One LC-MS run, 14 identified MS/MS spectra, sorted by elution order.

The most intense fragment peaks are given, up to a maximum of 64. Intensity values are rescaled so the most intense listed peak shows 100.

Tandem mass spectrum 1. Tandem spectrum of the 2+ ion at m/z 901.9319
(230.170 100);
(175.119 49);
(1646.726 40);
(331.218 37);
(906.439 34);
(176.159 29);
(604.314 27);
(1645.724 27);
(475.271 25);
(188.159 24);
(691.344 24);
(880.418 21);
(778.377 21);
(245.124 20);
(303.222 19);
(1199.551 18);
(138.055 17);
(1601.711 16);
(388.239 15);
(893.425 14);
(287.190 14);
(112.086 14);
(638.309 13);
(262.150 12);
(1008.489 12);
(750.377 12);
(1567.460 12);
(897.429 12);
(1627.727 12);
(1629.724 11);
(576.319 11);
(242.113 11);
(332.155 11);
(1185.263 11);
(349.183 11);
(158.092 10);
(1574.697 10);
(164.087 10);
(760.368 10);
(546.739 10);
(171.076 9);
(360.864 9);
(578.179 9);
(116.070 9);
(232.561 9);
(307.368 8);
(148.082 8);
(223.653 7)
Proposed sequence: (tmt)-TGSESSQTGTSTTSSR
Assignment confidence: confident
Elemental formula: C66[13C]4H120N21[15N]O33
Intensity explained: 58%
From protein: Eukaryotic translation initiation factor 4B (EIF4B, P23588)
Order not fixed by the main ion series: T8-T10, S11-T13
Fragment ions:
  230.170 whole tag
  175.119 y1
  331.218 b1
  906.439 b7
  604.314 b4
  475.271 b3
  691.344 b5
  778.377 b6
  245.124 y2-NH3
  303.222 a1
  1199.551 y12
  388.239 b2
  893.425 precursor-NH3++
  112.086 immonium R-NH3
  638.309 y6
  262.150 y2
  897.429 y9
  576.319 a4
  332.155 y3-NH3
  349.183 y3
  158.092 y1-NH3
  760.368 b6-H2O

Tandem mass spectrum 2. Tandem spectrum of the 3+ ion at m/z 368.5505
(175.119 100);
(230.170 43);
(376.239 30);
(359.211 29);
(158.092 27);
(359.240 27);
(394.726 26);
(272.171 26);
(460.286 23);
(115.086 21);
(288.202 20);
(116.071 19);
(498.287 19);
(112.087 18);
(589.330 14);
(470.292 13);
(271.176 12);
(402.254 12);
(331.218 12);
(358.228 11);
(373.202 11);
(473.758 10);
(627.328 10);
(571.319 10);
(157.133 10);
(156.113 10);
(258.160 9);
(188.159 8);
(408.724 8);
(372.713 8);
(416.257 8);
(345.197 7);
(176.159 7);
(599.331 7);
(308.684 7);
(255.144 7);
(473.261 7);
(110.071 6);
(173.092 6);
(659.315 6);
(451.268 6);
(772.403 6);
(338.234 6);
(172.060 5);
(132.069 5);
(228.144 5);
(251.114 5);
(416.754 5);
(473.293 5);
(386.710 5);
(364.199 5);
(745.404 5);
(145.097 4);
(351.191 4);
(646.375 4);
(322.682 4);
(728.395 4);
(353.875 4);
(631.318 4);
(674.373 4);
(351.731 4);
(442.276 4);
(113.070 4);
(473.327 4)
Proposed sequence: (tmt)-ERETAIR
Assignment confidence: confident
Elemental formula: C43[13C]4H83N14[15N]O15
Intensity explained: 54%
From protein: Syntaxin-12 (STX12, Q86Y82)
Order not fixed by the main ion series: none
Fragment ions:
  175.119 y1
  230.170 whole tag
  359.211 b1
  158.092 y1-NH3
  359.240 y3
  460.286 y4
  288.202 y2
  498.287 b2-NH3
  112.087 immonium R-NH3
  589.330 y5
  271.176 y2-NH3
  331.218 a1
  373.202 b4++
  627.328 b3-NH3
  571.319 y5-H2O
  258.160 b2++
  408.724 b5++
  173.092 TA internal
  364.199 b4-H2O++
  745.404 b4
  145.097 TA-CO internal
  322.682 b3++
  442.276 y4-H2O

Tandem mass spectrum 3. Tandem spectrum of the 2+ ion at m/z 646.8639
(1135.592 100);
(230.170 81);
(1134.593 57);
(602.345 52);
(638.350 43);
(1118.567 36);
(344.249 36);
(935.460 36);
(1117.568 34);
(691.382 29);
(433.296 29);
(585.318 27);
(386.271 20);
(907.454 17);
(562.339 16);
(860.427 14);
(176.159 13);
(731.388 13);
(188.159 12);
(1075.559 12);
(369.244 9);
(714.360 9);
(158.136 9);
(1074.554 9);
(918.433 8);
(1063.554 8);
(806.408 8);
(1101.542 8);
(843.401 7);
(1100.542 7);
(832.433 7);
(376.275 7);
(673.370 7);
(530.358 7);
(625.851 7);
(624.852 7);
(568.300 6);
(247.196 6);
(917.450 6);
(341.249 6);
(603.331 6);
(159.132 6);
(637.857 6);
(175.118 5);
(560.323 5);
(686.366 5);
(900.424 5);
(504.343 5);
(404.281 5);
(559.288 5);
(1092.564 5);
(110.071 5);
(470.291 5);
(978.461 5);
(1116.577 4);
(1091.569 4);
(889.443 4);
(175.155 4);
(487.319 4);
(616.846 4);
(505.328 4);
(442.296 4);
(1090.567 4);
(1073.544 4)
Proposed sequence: (tmt)-RTDEEGK(tmt)
Assignment confidence: confident
Elemental formula: C48[13C]8H95N13[15N]2O19
Intensity explained: 44%
From protein: Heterogeneous nuclear ribonucleoprotein U-like protein 1 (HNRNPUL1, Q9BUJ2)
Order not fixed by the main ion series: none
Fragment ions:
  230.170 whole tag
  602.345 b3
  638.350 precursor-NH3++
  691.382 y4
  433.296 y2
  585.318 b3-NH3
  386.271 b1
  907.454 y6
  562.339 y3
  860.427 b5
  731.388 b4
  714.360 b4-NH3
  806.408 y5
  843.401 b5-NH3
  832.433 a5
  376.275 y1
  673.370 y4-H2O
  917.450 b6
  637.857 precursor-H2O++
  900.424 b6-NH3
  470.291 b2-NH3
  889.443 y6-H2O
  487.319 b2

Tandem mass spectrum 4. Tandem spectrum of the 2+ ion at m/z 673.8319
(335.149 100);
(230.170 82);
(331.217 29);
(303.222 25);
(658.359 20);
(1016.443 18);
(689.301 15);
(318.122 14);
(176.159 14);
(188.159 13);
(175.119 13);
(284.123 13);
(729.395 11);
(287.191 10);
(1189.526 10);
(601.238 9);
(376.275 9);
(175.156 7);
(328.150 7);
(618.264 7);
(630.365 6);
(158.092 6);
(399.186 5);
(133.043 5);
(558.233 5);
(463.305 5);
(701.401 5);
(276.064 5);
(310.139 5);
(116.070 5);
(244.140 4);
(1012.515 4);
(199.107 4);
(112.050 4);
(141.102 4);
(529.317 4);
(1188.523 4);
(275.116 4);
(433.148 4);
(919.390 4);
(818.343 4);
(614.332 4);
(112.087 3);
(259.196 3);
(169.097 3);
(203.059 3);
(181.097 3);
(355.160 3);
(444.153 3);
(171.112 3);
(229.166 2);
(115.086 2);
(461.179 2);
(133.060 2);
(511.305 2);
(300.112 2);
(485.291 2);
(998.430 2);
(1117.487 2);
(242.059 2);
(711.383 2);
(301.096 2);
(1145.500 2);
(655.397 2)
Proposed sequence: (tmt)-TPTEAPADC(cam)R
Assignment confidence: confident
Elemental formula: C52[13C]4H92N15[15N]O20S
Intensity explained: 78%
From protein: E3 ubiquitin-protein ligase HUWE1 (HUWE1, Q7Z6Z7)
Order not fixed by the main ion series: P6-D8
Fragment ions:
  335.149 y2
  230.170 whole tag
  331.217 b1
  303.222 a1
  658.359 b4
  1016.443 y9
  689.301 y6
  318.122 y2-NH3
  175.119 y1
  284.123 PAD internal
  729.395 b5
  601.238 y5-NH3
  328.150 PTE internal
  618.264 y5
  630.365 a4
  158.092 y1-NH3
  399.186 PTEA internal
  133.043 immonium C(cam)
  701.401 a5
  276.064 DC(cam) internal
  310.139 PTE-H2O internal
  1012.515 b8
  199.107 PT internal
  141.102 AP-CO internal
  529.317 b3
  433.148 y3-NH3
  919.390 y8
  818.343 y7
  112.087 immonium R-NH3
  169.097 AP internal
  181.097 PT-H2O internal
  355.160 APAD internal
  444.153 PADC(cam) internal
  171.112 PT-CO internal
  511.305 b3-H2O
  998.430 y9-H2O
  711.383 b5-H2O

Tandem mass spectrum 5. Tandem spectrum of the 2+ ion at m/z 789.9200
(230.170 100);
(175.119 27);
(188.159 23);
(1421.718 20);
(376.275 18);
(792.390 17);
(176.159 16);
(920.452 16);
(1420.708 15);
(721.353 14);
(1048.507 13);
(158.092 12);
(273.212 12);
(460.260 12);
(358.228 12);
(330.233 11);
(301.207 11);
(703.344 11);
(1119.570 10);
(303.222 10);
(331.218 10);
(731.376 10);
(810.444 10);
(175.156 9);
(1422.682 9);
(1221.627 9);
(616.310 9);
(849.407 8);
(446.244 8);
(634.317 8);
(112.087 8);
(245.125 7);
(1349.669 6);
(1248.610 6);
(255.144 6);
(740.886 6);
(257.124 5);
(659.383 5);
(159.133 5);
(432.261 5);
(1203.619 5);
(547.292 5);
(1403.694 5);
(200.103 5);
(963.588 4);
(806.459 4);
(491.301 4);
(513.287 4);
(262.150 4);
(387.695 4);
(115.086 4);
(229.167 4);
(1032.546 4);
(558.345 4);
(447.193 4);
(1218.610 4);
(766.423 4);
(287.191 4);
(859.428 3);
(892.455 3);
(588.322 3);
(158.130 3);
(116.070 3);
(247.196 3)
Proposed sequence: (tmt)-TESSSAQQVAVSR
Assignment confidence: confident
Elemental formula: C61[13C]4H112N19[15N]O25
Intensity explained: 51%
From protein: Bromodomain-containing protein 2 (BRD2, P25440)
Order not fixed by the main ion series: none
Fragment ions:
  230.170 whole tag
  175.119 y1
  792.390 b6
  920.452 b7
  721.353 b5
  1048.507 b8
  158.092 y1-NH3
  460.260 b2
  703.344 b5-H2O
  1119.570 y11
  303.222 a1
  331.218 b1
  616.310 b4-H2O
  634.317 b4
  112.087 immonium R-NH3
  245.125 y2-NH3
  1248.610 y12
  659.383 y6
  432.261 y4
  547.292 b3
  262.150 y2
  1032.546 y10
  1218.610 b10
  892.455 a7

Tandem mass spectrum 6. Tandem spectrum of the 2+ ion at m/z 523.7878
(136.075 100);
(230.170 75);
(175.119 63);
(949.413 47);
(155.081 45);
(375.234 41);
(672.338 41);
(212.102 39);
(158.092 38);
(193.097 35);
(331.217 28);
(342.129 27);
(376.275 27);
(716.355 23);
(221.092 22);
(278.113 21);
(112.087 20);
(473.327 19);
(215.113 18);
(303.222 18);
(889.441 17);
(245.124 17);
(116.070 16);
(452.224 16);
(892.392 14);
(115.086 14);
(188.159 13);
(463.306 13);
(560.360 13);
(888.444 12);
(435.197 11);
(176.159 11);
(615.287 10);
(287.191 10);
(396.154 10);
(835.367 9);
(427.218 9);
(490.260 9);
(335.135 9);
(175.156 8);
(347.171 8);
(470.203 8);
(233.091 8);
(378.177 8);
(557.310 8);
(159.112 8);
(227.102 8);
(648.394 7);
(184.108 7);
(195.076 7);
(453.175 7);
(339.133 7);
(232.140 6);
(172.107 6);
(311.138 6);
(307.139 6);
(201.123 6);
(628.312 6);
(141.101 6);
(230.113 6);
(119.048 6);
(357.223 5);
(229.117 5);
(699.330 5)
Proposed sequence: (tmt)-TPEDLSR
Assignment confidence: probable
Elemental formula: C41[13C]4H76N11[15N]O16
Intensity explained: 36%
From protein: Mitotic spindle assembly checkpoint protein MAD1 (MAD1L1, Q9Y6D9)
Order not fixed by the main ion series: P2-E3, L5-S6
Fragment ions:
  230.170 whole tag
  175.119 y1
  375.234 y3
  672.338 b4
  158.092 y1-NH3
  331.217 b1
  342.129 PED internal
  716.355 y6
  112.087 immonium R-NH3
  303.222 a1
  245.124 y2-NH3
  490.260 y4
  557.310 b3
  357.223 y3-H2O
  699.330 y6-NH3

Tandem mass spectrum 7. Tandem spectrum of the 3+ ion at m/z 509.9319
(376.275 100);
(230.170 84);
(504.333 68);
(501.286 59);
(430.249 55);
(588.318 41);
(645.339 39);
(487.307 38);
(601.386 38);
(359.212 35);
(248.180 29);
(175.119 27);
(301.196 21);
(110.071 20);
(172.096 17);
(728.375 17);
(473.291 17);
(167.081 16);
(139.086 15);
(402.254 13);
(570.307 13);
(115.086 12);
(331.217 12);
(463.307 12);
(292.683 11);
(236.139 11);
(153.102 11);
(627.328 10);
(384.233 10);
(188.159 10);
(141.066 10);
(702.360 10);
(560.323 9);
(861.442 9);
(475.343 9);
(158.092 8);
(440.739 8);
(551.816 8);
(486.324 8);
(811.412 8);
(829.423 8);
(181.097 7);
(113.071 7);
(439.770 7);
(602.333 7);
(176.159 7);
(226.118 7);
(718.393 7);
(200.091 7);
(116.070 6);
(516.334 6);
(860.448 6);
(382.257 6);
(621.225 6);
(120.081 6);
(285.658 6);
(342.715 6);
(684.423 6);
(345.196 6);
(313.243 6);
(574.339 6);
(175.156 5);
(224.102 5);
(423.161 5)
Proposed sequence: (tmt)-EAASGTT(ph)PQK(tmt)
Assignment confidence: probable
Elemental formula: C56[13C]8H109N14[15N]2O24P
Intensity explained: 65%
From protein: Treacle protein (TCOF1, Q13428)
Order not fixed by the main ion series: T6-T7
Fragment ions:
  376.275 y1
  230.170 whole tag
  504.333 y2
  501.286 b3
  430.249 b2
  588.318 b4
  645.339 b5
  487.307 y2-NH3
  601.386 y3
  359.212 b1
  301.196 y3++
  728.375 b6-H2O
  473.291 a3
  402.254 a2
  570.307 b4-H2O
  331.217 a1
  292.683 y3-NH3++
  627.328 b5-H2O
  560.323 a4
  486.324 y2-H2O
  829.423 b7-H3PO4
  226.118 PQ internal
  342.715 y4-H3PO4++
  684.423 y4-H3PO4

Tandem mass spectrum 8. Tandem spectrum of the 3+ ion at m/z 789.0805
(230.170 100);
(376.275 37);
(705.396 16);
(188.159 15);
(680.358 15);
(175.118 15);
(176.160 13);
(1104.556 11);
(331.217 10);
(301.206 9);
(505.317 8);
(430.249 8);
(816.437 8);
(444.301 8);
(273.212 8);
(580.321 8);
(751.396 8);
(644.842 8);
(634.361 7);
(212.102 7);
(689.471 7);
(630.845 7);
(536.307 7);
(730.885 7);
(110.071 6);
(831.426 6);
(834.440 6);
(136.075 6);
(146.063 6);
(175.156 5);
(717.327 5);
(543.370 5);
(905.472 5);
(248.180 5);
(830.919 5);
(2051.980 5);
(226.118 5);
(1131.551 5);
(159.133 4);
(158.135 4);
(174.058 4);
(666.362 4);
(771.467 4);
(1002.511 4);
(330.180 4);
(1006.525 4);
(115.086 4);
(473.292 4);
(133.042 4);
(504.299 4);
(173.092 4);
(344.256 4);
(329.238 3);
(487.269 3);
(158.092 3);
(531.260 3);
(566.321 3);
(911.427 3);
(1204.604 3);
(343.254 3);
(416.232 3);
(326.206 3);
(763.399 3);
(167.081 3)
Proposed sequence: (tmt)-AEGK(tmt)EGEEATAEAEEK(tmt)
Assignment confidence: confident
Elemental formula: C91[13C]12H168N21[15N]3O38
Intensity explained: 50%
From protein: Protein flightless-1 homolog (FLII, Q13045)
Order not fixed by the main ion series: K4-E7
Fragment ions:
  230.170 whole tag
  376.275 y1
  705.396 y4
  680.358 b9++
  301.206 b1
  505.317 y2
  430.249 b2
  273.212 a1
  580.321 b7++
  644.842 b8++
  634.361 y3
  730.885 b10++
  831.426 b12++ iso1
  834.440 y5
  905.472 y6
  830.919 b12++
  1006.525 y7
  487.269 b3

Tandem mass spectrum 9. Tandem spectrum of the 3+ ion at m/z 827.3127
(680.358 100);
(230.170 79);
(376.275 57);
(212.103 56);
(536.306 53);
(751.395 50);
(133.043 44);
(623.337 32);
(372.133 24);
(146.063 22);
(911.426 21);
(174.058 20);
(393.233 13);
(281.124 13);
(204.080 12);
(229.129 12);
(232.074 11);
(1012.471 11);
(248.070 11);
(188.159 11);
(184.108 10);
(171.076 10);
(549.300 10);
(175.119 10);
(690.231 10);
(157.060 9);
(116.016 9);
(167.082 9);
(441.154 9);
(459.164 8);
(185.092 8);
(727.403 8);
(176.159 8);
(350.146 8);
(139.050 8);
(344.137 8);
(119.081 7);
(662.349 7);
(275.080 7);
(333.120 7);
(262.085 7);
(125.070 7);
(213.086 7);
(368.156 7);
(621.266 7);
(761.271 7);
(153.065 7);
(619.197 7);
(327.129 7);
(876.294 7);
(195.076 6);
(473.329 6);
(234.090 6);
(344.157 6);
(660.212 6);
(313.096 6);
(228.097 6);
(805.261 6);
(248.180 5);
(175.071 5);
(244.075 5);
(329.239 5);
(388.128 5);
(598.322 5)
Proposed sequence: (ac)-MDPNC(cam)SC(cam)AAGDSC(cam)TC(cam)AGSC(cam)K(tmt)
Assignment confidence: probable
Elemental formula: C89[13C]4H151N28[15N]O38S6
Intensity explained: 59%
From protein: Metallothionein-2 (MT2A, P02795)
Order not fixed by the main ion series: D2-C5, S6-C13
Fragment ions:
  680.358 y4
  230.170 whole tag
  376.275 y1
  536.306 y2
  751.395 y5
  133.043 immonium C(cam)
  623.337 y3
  372.133 PNC(cam) internal
  146.063 a1
  911.426 y6
  174.058 b1
  1012.471 y7
  690.231 PNC(cam)SC(cam)A internal
  459.164 PNC(cam)S internal
  662.349 y4-H2O
  333.120 TC(cam)A internal
  621.266 y9-H2O++
  619.197 PNC(cam)SC(cam) internal
  327.129 DPN internal
  660.212 b5

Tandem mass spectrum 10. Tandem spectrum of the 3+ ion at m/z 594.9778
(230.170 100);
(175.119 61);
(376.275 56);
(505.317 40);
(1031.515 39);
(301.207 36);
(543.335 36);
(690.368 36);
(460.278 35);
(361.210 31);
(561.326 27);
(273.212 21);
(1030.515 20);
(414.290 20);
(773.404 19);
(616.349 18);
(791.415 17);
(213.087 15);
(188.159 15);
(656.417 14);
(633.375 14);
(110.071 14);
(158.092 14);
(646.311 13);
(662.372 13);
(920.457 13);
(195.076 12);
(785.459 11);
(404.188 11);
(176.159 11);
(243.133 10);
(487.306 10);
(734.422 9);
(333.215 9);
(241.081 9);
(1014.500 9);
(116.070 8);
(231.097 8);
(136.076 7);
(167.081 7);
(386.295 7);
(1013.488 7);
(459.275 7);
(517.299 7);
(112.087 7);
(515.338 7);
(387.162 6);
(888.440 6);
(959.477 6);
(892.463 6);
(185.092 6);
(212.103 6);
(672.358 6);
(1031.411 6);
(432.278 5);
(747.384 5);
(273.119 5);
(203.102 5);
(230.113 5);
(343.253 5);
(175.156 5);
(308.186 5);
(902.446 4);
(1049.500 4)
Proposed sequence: (tmt)-MVTETEETQEK(tmt)
Assignment confidence: confident
Elemental formula: C69[13C]8H129N15[15N]2O28S
Intensity explained: 47%
From protein: Splicing regulator SDE2 (SDE2, Q6IQ49)
Order not fixed by the main ion series: none
Fragment ions:
  230.170 whole tag
  376.275 y1
  505.317 y2
  690.368 b4
  460.278 b2
  361.210 b1
  561.326 b3
  773.404 b5-H2O
  616.349 y3-NH3
  791.415 b5
  633.375 y3
  662.372 a4
  920.457 b6
  487.306 y2-H2O
  734.422 y4
  333.215 a1
  892.463 a6
  672.358 b4-H2O
  308.186 y3-H2O++
  902.446 b6-H2O
  1049.500 b7
Probably mixed in: (tmt)-ALELENDR, 2+, precursor 594.82. Ions: y1 175.119, y3 404.188, b2 414.290, b3 543.335, y5 646.311, b4 656.417, b5 785.459, y7 888.440

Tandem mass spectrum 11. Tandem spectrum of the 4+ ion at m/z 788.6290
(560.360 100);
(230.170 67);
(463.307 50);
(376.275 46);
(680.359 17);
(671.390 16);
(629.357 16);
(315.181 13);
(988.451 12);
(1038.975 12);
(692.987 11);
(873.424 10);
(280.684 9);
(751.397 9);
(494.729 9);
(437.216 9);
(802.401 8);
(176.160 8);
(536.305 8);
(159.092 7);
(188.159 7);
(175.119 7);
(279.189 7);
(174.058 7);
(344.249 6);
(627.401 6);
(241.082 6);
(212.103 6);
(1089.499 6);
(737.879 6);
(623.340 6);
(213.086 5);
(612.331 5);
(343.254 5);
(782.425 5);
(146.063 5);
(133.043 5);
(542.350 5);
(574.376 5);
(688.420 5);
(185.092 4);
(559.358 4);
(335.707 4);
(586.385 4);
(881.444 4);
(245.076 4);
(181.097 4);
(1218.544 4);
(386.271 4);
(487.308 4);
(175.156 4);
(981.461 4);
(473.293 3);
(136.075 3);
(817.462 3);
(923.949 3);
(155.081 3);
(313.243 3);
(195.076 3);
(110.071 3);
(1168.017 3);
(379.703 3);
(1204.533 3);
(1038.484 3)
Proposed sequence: (tmt)-RGADEDDEK(tmt)EWGDDEEEQPSK(tmt)
Assignment confidence: confident
Elemental formula: C123[13C]12H206N31[15N]3O52
Intensity explained: 71%
From protein: Spliceosome associated factor 3, U4/U6 recycling protein (SART3, Q15020)
Order not fixed by the main ion series: G2-D4, E8-K9, W11-G12
Fragment ions:
  560.360 y3
  230.170 whole tag
  463.307 y2
  376.275 y1
  671.390 y4-NH3
  629.357 b4
  315.181 b4++
  988.451 b7
  1038.975 b14++
  692.987 b14+++
  873.424 b6
  280.684 y3++
  494.729 b7++
  437.216 b6++
  802.401 b10++
  159.092 immonium W
  737.879 b9++
  612.331 b4-NH3
  542.350 y3-H2O
  688.420 y4
  185.092 PS internal
  335.707 y4-H2O++
  245.076 DE internal
  386.271 b1
  487.308 EK(tmt) internal
  981.461 b13++
  817.462 y5
  923.949 b12++
  1168.017 b16++
  379.703 b5++

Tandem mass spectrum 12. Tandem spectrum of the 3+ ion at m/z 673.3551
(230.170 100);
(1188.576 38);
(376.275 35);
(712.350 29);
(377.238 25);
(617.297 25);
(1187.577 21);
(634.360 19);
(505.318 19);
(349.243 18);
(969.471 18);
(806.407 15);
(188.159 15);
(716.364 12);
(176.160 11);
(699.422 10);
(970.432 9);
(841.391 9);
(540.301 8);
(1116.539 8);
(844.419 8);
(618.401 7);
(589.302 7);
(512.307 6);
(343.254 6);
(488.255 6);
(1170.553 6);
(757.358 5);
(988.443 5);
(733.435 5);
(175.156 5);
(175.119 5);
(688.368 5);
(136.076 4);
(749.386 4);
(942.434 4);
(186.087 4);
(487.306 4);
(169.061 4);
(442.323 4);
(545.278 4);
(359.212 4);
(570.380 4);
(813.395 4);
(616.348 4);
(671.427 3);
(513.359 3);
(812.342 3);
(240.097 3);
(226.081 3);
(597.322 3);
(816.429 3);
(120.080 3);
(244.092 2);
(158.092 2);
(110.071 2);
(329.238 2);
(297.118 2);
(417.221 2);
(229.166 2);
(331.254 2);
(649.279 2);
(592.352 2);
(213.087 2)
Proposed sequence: (tmt)-EEEVQQGQQDLEK(tmt)
Assignment confidence: confident
Elemental formula: C79[13C]8H142N20[15N]2O32
Intensity explained: 39%
From protein: A-kinase anchor protein 13 (AKAP13, Q12802)
Order not fixed by the main ion series: Q6-Q9
Fragment ions:
  230.170 whole tag
  376.275 y1
  617.297 b3
  505.318 y2
  716.364 b4
  844.419 b5
  618.401 y3
  589.302 a3
  488.255 b2
  733.435 y4
  688.368 a4
  487.306 y2-H2O
  359.212 b1
  816.429 a5

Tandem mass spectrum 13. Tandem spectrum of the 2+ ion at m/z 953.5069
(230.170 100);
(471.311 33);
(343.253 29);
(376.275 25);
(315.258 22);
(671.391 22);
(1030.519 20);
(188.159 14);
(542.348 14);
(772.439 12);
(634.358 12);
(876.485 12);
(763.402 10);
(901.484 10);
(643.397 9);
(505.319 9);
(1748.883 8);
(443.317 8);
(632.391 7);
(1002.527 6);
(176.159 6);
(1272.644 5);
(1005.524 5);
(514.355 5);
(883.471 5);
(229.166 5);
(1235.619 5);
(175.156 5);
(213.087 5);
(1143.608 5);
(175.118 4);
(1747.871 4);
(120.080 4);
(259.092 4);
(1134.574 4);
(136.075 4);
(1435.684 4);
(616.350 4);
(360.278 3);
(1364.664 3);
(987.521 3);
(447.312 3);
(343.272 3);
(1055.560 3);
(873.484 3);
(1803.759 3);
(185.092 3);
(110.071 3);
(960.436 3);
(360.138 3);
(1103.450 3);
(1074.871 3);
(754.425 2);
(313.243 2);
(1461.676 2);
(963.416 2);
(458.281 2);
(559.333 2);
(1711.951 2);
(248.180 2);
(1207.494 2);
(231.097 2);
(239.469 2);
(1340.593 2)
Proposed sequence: (tmt)-LQAETEELEEEK(tmt)
Assignment confidence: confident
Elemental formula: C76[13C]8H138N16[15N]2O31
Intensity explained: 79%
From protein: Fos-related antigen 2 (FOSL2, P15408)
Order not fixed by the main ion series: none
Fragment ions:
  230.170 whole tag
  471.311 b2
  343.253 b1
  376.275 y1
  315.258 a1
  671.391 b4
  1030.519 b7
  542.348 b3
  772.439 b5
  634.358 y3
  876.485 y5
  763.402 y4
  901.484 b6
  643.397 a4
  505.319 y2
  443.317 a2
  1002.527 a7
  1272.644 b9
  1005.524 y6
  514.355 a3
  883.471 b6-H2O
  1235.619 y8
  213.087 ET-H2O internal
  1143.608 b8
  259.092 EE internal
  1134.574 y7
  1435.684 y10
  616.350 y3-H2O
  1364.664 y9
  987.521 y6-H2O
  873.484 a6
  360.138 ETE internal
  754.425 b5-H2O
  231.097 ET internal

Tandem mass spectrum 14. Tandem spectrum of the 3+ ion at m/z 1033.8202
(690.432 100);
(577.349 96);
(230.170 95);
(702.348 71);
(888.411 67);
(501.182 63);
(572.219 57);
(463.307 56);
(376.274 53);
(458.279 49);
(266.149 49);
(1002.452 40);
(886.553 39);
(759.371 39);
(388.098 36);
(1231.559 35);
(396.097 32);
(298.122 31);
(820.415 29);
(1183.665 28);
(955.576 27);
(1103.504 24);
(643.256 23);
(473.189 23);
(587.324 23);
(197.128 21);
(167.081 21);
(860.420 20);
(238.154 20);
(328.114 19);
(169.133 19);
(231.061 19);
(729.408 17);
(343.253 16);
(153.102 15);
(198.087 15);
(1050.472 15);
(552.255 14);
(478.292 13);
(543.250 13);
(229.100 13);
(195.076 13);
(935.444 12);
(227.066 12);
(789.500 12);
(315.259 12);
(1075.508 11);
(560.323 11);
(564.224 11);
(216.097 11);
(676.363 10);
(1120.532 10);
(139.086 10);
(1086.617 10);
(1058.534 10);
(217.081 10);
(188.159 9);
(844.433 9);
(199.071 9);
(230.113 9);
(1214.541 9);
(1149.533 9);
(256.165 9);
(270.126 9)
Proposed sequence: (tmt)-IDEDGENTQIEDTEPMS(ph)PVLNSK(tmt)
Assignment confidence: confident
Elemental formula: C121[13C]8H210N29[15N]2O52PS
Intensity explained: 65%
From protein: TP53-binding protein 1 (TP53BP1, Q12888)
Order not fixed by the main ion series: I10-S17
Fragment ions:
  690.432 y4
  577.349 y3
  230.170 whole tag
  702.348 b4
  888.411 b6
  463.307 y2
  376.274 y1
  458.279 b2
  1002.452 b7
  886.553 y6
  759.371 b5
  1231.559 b9
  396.097 PMS(ph) internal
  1183.665 y9-H3PO4
  955.576 y7-H3PO4
  1103.504 b8
  587.324 b3
  197.128 PV internal
  860.420 a6
  169.133 PV-CO internal
  343.253 b1
  198.087 NT-H2O internal
  478.292 y7-H3PO4++
  229.100 PM internal
  789.500 y5
  315.259 a1
  1075.508 a8
  560.323 y3-NH3
  216.097 NT internal
  1086.617 y8-H3PO4
  217.081 DT internal
  199.071 DT-H2O internal
  230.113 TQ internal
  1214.541 b9-NH3

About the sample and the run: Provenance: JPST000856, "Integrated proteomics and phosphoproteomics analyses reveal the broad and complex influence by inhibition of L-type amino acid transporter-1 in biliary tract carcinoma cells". Origin (species): Homo sapiens. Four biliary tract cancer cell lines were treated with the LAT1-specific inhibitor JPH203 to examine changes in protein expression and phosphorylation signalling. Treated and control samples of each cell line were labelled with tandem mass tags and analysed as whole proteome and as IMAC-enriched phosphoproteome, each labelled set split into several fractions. Conditions of this sample: strain: KKU-213; material: biliary tract cancer cells; extract: whole proteome. The proteins underwent trypsin digestion. The instrument was Q Exactive.